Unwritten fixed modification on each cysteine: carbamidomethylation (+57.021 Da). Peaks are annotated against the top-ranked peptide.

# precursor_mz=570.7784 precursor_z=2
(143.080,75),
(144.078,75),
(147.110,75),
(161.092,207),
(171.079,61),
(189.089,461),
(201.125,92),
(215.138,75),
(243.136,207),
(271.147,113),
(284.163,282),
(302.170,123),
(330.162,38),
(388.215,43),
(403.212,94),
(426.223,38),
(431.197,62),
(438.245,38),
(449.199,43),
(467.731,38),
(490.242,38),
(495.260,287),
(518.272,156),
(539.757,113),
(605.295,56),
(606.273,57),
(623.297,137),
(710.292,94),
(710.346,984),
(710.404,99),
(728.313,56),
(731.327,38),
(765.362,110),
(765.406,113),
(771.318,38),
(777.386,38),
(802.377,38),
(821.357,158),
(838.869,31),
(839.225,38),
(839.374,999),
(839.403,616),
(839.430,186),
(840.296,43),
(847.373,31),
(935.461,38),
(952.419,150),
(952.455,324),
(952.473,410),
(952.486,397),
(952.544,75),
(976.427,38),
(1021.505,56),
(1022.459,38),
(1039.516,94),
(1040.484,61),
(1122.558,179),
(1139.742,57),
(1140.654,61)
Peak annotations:
- y1, 147.11
- a2, 161.09
- b2-H2O, 171.08
- b2, 189.09
- int. SI, 201.13
- int. IE-CO, 215.14
- int. IE, 243.14
- b3-H2O, 284.16
- b3, 302.17
- y9-H2O++, 467.73
- y5, 495.26
- y6-H2O, 605.30
- y7, 710.35
- y8, 839.40
- b9, 847.37
- y9-NH3, 935.46
- y9, 952.47
- b10-H2O, 976.43
- y10-H2O, 1021.51
- y10-NH3, 1022.46
- y10, 1039.52
Candidates:
1. TSIESQGGSFK (prob. 99%)
Modifications: none
Mass error: -3.2 ppm
Bond coverage: 7 of 10
Observed mass: 1139.542 Da
Order taken from the database: S5-Q6, G7-S9

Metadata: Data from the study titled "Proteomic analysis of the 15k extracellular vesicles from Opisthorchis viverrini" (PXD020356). Sample from Opisthorchis viverrini. Sample details: material: extracellular vesicles pelleting at 15,000 g (microvesicles); extract: EV cargo (luminal) proteins. The proteins were cleaved with trypsin. MS/MS acquired on TripleTOF 6600.